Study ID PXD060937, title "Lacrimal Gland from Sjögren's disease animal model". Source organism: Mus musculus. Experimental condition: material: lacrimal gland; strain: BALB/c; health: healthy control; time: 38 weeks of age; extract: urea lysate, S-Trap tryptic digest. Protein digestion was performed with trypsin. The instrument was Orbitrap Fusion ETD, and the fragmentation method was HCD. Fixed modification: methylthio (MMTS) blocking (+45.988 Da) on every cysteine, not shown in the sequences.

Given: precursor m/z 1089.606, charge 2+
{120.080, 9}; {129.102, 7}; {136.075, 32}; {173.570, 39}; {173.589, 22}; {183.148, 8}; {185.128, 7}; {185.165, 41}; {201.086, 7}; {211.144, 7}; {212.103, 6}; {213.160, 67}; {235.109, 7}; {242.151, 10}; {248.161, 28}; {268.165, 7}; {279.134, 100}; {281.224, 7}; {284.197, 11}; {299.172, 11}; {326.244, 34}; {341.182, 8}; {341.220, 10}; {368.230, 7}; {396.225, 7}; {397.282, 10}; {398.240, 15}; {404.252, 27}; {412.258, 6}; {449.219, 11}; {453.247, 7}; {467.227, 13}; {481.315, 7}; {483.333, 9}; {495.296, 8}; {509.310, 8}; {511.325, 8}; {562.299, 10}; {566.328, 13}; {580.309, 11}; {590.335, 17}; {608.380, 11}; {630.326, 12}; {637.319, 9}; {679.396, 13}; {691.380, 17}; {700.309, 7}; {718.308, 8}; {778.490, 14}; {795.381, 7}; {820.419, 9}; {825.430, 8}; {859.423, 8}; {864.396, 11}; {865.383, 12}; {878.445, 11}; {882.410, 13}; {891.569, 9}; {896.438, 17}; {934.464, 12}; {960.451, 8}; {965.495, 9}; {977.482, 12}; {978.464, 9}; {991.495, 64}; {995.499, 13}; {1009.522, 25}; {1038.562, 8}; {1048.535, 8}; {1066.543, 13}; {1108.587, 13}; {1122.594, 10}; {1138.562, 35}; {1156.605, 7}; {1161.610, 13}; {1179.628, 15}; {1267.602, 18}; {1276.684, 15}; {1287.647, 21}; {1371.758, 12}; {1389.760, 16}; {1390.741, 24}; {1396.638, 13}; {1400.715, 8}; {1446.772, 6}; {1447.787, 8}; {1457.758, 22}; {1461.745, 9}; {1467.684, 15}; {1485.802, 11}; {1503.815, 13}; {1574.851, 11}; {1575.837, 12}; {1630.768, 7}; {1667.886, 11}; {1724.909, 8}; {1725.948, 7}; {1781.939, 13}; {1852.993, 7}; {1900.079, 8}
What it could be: {"LVLAGGPLGIMQAVLDHTIPY": "firm"}
Calculated mass: 2177.1918 Da; Matched intensity: 36%; Bonds covered: 12 of 20; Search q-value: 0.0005; Taxon: Mus musculus; Cleavage: one end was not made by the enzyme; Order not shown by the fragments: L1-V2, Q12-D16, H17-I19, P20-Y21
Fragment annotation: imm(Y) (136.075), a(2) (185.165), internal GGP (212.103), b(2) (213.160), internal LAG (242.151), internal GPL (268.165), y(2) (279.134), internal VLA (284.197), internal QAV (299.172), b(3) (326.244), internal VLAG (341.220), b(4) (397.282), internal QAVL (412.258), internal LDHT (467.227), a(6) (483.333), b(6) (511.325), b(7) (608.380), y(5) (630.326), b(9) (778.490), b(10) (891.569), y(10) (1156.605), y(11) (1287.647), y(12) (1400.715), y(13) (1457.758), y(15) (1667.886), y(16) (1724.909), y(17) (1781.939), b(19) (1900.079)